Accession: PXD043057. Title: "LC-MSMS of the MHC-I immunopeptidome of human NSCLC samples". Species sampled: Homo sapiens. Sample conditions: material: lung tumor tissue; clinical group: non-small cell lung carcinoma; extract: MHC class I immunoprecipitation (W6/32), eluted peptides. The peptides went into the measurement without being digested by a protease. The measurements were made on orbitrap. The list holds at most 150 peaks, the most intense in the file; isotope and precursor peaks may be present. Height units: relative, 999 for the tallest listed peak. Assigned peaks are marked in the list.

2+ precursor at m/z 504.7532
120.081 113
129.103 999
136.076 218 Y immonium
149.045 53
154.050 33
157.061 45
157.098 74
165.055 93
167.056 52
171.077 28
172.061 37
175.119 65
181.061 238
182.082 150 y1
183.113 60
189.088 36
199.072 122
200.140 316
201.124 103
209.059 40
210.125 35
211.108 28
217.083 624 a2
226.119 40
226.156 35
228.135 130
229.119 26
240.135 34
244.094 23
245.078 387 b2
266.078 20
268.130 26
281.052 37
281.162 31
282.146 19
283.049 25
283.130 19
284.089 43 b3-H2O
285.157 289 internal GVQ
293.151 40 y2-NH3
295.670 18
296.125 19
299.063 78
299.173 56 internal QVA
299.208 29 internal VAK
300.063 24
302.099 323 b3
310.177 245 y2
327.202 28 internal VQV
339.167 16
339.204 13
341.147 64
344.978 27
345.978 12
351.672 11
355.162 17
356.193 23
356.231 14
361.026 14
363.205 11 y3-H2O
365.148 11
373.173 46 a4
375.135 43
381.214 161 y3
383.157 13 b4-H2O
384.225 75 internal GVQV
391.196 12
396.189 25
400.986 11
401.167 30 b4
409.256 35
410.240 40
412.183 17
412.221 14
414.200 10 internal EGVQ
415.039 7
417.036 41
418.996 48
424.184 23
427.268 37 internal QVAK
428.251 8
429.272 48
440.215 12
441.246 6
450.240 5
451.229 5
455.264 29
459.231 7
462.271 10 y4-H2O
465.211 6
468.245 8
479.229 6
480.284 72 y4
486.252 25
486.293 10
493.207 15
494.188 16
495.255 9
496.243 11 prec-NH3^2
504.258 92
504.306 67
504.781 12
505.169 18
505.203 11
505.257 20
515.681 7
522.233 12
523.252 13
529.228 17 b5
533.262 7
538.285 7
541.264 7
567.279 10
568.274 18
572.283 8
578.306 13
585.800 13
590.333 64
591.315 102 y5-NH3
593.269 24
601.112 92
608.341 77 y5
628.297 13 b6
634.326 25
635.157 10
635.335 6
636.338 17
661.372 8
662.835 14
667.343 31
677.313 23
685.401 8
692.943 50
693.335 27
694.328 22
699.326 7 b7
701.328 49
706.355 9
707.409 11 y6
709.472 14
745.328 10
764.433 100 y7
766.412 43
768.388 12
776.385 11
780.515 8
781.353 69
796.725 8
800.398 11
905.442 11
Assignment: DEGVQVAKY
Match confidence: confident
Elemental formula: C44H69N11O16
Intensity explained: 40%